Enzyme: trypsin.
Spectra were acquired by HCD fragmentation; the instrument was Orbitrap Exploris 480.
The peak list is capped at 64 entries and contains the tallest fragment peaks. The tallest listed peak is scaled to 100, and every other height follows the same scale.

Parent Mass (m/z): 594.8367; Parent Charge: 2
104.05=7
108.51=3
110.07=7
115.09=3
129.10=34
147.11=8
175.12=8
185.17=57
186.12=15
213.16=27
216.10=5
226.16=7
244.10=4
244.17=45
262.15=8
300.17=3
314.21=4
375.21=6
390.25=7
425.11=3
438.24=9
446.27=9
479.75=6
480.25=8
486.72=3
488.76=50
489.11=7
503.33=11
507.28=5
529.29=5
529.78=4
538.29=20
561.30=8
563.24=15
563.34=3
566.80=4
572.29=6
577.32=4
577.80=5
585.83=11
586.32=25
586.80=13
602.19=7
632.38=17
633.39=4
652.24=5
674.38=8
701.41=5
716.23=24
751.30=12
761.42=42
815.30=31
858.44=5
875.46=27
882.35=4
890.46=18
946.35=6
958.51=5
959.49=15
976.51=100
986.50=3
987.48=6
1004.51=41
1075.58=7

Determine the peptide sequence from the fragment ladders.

Precursor m/z = 594.8367, charge = 2+, neutral mass = 1187.659 Da.

For the y series, read from the C-terminus and start from water plus a proton (19.018):
y1 175.12: +156.10 = R
y2 262.15: +87.03 = S
y3 390.25: +128.10 = K
y4 503.33: +113.08 = L/I
y5 632.38: +129.05 = E
y6 761.42: +129.04 = E
y7 875.46: +114.04 = N
y8 976.51: +101.05 = T
y9 1075.58: +99.07 = V
Interval from the last y ion to the full peptide (MH+): 113.09 = L/I

b ladder as read from the N-terminus, with a proton (1.007) as the base:
b2 213.16: +212.15 = a gap that fits L/I + V (order open)
b3 314.21: +101.05 = T

The peptide assignment is LVTNEELKSR, for which the calculated mass is 1187.651 Da. The steps do not tell L from I, so the letters chosen there are not shown by the ladders.

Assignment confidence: almost certain
Marked peaks: 175.12 is y1 +R, 262.15 is y2 +S, 390.25 is y3 +K, 503.33 is y4 +L, 632.38 is y5 +E, 761.42 is y6 +E, 875.46 is y7 +N, 438.24 is y7++, 976.51 is y8 +T, 488.76 is y8++, 1075.58 is y9 +V, 538.29 is y9++, 213.16 is b2 +LV, 314.21 is b3 +T, 858.44 is y7-NH3, 958.51 is y8-H2O, 959.49 is y8-NH3, 479.75 is y8-H2O++, 480.25 is y8-NH3++, 529.29 is y9-H2O++, 529.78 is y9-NH3++, 185.17 is a2, 585.83 is precursor-H2O++, 586.32 is precursor-NH3++, 216.10 is int(TN), 244.10 is int(NE)